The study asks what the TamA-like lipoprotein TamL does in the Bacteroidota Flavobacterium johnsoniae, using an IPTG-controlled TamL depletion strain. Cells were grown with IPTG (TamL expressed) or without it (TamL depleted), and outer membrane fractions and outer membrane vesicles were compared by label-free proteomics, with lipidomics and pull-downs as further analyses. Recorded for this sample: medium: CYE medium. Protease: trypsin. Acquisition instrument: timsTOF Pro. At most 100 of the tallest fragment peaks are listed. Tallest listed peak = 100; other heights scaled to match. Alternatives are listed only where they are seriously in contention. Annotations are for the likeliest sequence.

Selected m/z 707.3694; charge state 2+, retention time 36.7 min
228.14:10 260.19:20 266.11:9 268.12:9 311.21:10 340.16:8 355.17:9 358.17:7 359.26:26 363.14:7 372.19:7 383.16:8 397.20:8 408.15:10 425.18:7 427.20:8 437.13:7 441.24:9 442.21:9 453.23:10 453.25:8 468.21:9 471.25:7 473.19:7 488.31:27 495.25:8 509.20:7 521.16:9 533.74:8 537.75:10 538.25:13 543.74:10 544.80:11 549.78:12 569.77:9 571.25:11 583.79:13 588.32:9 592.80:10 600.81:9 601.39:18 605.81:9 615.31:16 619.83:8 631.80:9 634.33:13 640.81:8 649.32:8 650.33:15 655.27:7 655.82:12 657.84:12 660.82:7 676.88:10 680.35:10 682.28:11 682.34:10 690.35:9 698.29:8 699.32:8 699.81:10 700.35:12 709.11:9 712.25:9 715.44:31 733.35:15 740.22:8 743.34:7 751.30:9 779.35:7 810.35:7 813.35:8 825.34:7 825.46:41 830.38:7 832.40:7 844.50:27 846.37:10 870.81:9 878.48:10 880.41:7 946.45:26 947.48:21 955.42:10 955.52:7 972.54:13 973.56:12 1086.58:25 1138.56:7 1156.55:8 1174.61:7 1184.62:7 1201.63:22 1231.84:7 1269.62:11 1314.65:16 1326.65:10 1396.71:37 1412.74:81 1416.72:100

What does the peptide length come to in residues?
It has 12 residues.

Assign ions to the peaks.
260.19: y2, 359.26: y3, 488.31: y4, 601.39: y5, 715.44: y6, 972.54: y8, 1086.58: y9, 600.81: y10(2+), 1314.65: y11, 657.84: y11(2+), 571.25: b5, 699.32: b6, 813.35: b7, 955.52: y8-NH3, 649.32: y11-NH3(2+), 425.18: b4-NH3, 682.28: b6-NH3

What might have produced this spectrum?
VNNNEQNLEVLK
Assignment confidence: 0.99
Alternative assignments: none in contention

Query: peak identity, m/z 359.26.
m/z 359.26 is labelled y3, which refers to the last 3 residues (VLK), charge 1+.

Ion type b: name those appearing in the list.
b5, b6 and b7.

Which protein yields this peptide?
Uncharacterized protein (BKM63_06155, A0A1J7CS37), residues 130 to 141.

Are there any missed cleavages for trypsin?
Missed sites: 0.